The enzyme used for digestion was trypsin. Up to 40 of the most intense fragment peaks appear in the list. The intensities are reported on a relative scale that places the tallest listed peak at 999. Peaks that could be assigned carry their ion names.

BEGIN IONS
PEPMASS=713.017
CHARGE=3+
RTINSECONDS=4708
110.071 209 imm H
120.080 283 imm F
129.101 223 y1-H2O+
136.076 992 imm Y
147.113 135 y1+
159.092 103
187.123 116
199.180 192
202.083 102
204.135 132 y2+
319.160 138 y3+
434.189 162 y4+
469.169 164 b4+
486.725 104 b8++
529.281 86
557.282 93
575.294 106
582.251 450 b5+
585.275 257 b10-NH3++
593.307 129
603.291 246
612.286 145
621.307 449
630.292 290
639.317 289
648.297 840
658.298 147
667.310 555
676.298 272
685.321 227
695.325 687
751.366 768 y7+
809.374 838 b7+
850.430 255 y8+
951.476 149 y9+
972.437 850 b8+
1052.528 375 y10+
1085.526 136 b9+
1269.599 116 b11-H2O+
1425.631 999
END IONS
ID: HDTDILNYLTTVGLFDDGK
Estimated confidence: 0.99
Not ruled out: none found
Mods: none
Chemical formula: C95H145N23O33
Neutral mass: 2136.029 Da